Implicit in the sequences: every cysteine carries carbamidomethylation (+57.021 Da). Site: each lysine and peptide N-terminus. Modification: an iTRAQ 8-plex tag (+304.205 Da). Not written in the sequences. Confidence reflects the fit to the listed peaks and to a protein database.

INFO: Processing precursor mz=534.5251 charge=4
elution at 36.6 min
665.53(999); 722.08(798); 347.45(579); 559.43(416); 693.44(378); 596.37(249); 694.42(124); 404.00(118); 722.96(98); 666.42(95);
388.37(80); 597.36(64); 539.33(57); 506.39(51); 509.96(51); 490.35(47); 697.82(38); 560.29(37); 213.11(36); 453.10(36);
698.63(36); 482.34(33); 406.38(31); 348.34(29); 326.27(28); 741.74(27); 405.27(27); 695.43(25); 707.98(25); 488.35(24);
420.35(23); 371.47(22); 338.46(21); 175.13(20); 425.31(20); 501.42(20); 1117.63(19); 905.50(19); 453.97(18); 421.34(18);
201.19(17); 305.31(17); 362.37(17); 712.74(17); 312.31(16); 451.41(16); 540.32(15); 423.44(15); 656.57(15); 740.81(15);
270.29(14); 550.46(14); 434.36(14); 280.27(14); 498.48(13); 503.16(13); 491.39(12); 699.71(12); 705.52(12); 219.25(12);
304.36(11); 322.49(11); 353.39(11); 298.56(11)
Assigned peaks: 175.13 y_1, 425.31 y_3, 213.11 y_3²⁺, 482.34 y_4, 539.33 y_5, 596.37 y_6, 693.44 y_7, 347.45 y_7²⁺, 404.00 y_8²⁺, 509.96 y_10²⁺, 559.43 b_7²⁺, 665.53 b_9²⁺, 722.08 b_10²⁺, 406.38 a_1, 540.32 y_5+i, 597.36 y_6+i, 694.42 y_7+i
Match: ERDAEPDPDLPGGGLHR
Assignment confidence: secure
Other contenders: -
PTMs: only the fixed ones; Theoretical neutral mass: 2134.0710 Da; Precursor error: +0.1 ppm; Matched intensity: 77%; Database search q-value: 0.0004; Neutral mass: 2134.071 Da

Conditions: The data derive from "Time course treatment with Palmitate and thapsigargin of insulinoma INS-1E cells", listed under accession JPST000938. The sample was obtained from Rattus rattus. Recorded for this sample: material: INS-1E insulinoma cells; strain: INS-1E. enzyme=trypsin. Instrument used: LTQ Orbitrap Velos. Fragmentation used: CID. The fragment scans are low resolution (about ±0.5 m/z).